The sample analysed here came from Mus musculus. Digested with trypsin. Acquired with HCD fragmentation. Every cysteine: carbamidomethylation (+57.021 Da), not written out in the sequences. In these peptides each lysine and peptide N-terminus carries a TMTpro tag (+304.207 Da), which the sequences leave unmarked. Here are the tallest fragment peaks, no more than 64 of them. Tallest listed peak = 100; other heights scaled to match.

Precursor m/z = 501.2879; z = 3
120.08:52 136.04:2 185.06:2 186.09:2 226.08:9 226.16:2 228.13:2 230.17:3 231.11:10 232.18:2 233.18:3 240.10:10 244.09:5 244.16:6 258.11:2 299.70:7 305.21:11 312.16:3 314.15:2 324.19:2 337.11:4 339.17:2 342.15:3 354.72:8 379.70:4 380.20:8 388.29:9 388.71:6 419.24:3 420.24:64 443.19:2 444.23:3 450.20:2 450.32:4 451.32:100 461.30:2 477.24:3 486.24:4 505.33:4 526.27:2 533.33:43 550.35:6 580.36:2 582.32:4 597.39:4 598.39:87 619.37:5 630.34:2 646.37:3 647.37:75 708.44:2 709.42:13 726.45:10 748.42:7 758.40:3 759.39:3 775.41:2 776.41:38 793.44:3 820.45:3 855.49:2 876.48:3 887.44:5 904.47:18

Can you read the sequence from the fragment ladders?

Neutral mass 1500.842 Da (precursor m/z 501.2879, 3+).

From the C-terminus, the y series, with water plus one proton (19.018) as its origin:
y1 451.32: +432.30 = K(+304.21)
y2 598.39: +147.07 = F
y3 726.45: +128.06 = Q
y4 855.49: +129.04 = E
Going from the last y ion to the whole peptide (MH+): 646.36 = residues not identified by this step

b series | from N-terminus | start H+ (1.007):
b1 420.24: +419.23 = D with the terminal +304.21
b2 533.33: +113.09 = L/I
b3 647.37: +114.04 = N
b4 776.41: +129.04 = E
b5 904.47: +128.06 = Q
From the last b ion to the whole peptide (MH+ - H2O): 579.37 = a gap consistent with F + K(+304.21)

The peptide that matches is DLNEQFK, with a calculated mass of 1500.843 Da. Telling L from I takes more than these masses.

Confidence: very high
Peak assignments:
- immonium F, 120.08
- internal-NE-H2O, 226.08
- y1++, 226.16
- internal-LN, 228.13
- internal-EQ-H2O, 240.10
- internal-NE, 244.09
- internal-EQ, 258.11
- y2++, 299.70
- cleaved tag, 305.21
- b1, 420.24
- y1, 451.32
- a2, 505.33
- b2, 533.33
- y2, 598.39
- a3, 619.37
- b3-NH3, 630.34
- b3, 647.37
- y3-H2O, 708.44
- y3-NH3, 709.42
- y3, 726.45
- a4, 748.42
- b4-H2O, 758.40
- b4-NH3, 759.39
- b4, 776.41
- y4, 855.49
- a5, 876.48
- b5-NH3, 887.44
- b5, 904.47